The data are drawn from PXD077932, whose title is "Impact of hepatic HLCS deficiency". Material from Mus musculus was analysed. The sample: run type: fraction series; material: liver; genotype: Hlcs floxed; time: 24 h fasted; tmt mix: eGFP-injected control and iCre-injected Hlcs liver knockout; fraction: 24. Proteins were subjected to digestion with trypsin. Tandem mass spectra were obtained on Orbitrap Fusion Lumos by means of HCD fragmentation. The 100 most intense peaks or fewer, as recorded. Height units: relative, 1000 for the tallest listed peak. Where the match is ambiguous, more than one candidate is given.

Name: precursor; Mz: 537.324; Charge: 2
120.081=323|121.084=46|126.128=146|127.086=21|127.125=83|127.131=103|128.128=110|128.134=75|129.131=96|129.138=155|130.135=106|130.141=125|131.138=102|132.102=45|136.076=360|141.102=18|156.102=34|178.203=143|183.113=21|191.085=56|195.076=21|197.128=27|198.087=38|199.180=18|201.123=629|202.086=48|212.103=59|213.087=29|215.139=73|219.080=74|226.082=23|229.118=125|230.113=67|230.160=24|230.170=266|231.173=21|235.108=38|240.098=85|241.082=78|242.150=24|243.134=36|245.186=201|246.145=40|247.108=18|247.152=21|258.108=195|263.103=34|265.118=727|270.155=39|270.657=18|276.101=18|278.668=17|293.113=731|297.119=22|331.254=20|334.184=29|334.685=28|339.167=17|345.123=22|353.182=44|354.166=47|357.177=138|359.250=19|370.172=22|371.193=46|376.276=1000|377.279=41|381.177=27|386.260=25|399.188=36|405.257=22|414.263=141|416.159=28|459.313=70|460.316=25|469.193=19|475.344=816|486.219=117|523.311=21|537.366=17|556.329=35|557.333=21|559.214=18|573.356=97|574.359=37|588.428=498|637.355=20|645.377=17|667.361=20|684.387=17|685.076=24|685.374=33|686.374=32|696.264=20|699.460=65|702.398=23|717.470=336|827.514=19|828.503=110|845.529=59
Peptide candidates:
  DIQELVK(tmt), 0.98
Modifications: a TMT 6/10/11-plex tag on K7 | Molecular formula: C45[13C]4H85N10[15N]O15 | Calculated monoisotopic mass: 1072.6331 Da | Measured neutral mass: 1072.633 Da | Order not shown by the fragments: D1-I2
Explained peaks: tag reporter 126.128 | tag reporter 127.125 | tag reporter 127.131 | tag reporter 128.128 | tag reporter 128.134 | tag reporter 129.131 | tag reporter 129.138 | tag reporter 130.135 | tag reporter 130.141 | tag reporter 131.138 | a(2)+ 201.123 | int(EL-CO) 215.139 | b(2)+ 229.118 | int(QE-CO) 230.113 | tag ion 230.170 | tag ion M+1 231.173 | int(QE-H2O) 240.098 | int(IQ) 242.150 | int(EL) 243.134 | int(QE) 258.108 | b(3)-H2O+ 339.167 | int(IQE-H2O) 353.182 | b(3)+ 357.177 | y(1)-NH3+ 359.250 | int(IQE) 371.193 | y(1)+ 376.276 | y(1)+ M+1 377.279 | y(5)-H2O++ 414.263 | b(4)-NH3+ 469.193 | y(2)+ 475.344 | b(4)+ 486.219 | y(3)+ 588.428 | y(4)-H2O+ 699.460 | y(4)+ 717.470 | y(5)-H2O+ 827.514 | y(5)-NH3+ 828.503 | y(5)+ 845.529